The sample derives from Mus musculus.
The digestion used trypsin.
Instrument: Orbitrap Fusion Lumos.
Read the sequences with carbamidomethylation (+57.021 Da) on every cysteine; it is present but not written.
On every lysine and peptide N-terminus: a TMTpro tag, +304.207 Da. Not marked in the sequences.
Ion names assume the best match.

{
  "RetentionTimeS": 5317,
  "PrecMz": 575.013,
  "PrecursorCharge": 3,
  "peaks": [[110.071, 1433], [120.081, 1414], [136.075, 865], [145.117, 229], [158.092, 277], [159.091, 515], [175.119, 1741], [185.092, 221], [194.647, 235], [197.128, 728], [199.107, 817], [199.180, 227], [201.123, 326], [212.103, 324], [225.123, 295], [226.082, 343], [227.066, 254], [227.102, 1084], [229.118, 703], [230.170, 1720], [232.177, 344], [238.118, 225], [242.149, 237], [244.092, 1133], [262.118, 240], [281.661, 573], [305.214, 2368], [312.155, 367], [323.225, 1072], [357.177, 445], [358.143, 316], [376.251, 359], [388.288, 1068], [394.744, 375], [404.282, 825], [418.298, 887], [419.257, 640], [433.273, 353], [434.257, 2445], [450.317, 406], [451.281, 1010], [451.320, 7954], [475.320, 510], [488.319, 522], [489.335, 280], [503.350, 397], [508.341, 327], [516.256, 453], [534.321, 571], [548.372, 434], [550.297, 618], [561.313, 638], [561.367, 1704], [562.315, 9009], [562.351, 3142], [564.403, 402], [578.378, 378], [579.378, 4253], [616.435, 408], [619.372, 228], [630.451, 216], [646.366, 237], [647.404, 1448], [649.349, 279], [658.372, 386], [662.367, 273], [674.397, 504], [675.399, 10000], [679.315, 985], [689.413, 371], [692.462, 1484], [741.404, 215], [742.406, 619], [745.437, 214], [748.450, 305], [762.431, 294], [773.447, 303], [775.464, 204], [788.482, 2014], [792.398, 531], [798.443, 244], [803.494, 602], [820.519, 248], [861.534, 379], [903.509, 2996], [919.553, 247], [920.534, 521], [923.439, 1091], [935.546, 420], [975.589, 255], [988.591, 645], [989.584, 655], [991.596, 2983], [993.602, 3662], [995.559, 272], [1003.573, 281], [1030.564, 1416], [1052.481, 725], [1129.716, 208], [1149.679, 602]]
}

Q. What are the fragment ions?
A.
- 451.320: y1 +K
- 579.378: y2 +Q
- 692.462: y3 +L
- 820.519: y4 +Q
- 935.546: y5 +D
- 434.257: b1 +E
- 562.315: b2 +Q
- 675.399: b3 +L
- 788.482: b4 +L
- 903.509: b5 +D
- 561.367: y2-H2O
- 562.351: y2-NH3
- 803.494: y4-NH3
- 658.372: b3-NH3
- 534.321: a2
- 647.404: a3
- 201.123: internal LD-CO
- 229.118: internal LD
- 242.149: internal QL
- 244.092: internal DQ
- 357.177: internal LDQ
- 305.214: whole tag

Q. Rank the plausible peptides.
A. EQLLDQLQK (confidence 99%)

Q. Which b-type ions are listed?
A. b1, b2, b3, b4 and b5.

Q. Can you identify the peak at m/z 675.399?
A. The m/z 675.399 peak is b3, meaning the first 3 residues (EQL), charge 1+.